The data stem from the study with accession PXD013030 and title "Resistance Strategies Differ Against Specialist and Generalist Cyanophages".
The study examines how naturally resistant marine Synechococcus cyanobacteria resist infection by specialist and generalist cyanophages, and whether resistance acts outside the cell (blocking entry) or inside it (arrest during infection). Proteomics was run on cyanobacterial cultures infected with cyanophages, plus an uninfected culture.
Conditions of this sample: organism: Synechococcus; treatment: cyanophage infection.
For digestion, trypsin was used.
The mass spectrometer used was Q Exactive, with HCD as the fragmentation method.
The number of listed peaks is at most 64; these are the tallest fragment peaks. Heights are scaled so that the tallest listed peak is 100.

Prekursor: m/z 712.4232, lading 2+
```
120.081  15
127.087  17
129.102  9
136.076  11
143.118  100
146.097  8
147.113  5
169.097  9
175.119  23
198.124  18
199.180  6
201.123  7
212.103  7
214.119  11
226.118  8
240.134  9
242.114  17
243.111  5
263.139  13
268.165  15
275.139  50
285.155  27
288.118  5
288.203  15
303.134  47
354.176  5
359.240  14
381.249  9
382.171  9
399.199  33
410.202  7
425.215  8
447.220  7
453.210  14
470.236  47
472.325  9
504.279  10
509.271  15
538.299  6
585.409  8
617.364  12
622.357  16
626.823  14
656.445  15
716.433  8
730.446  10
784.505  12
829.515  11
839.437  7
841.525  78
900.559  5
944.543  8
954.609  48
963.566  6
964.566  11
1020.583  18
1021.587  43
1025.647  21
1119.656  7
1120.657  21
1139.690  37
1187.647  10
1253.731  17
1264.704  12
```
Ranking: {"(+57.02)-INNALGQALLALR": "favoured, 75%"}
Measured neutral mass: 1422.832 Da
Peak annotations:
- 143.118: a_1
- 175.119: y_1
- 285.155: b_2
- 288.203: y_2
- 359.240: y_3
- 382.171: b_3-NH3
- 399.199: b_3
- 453.210: b_4-NH3
- 470.236: b_4
- 472.325: y_4
- 585.409: y_5
- 656.445: y_6
- 784.505: y_7
- 839.437: b_8
- 841.525: y_8
- 954.609: y_9
- 1025.647: y_10
- 1139.690: y_11
- 1253.731: y_12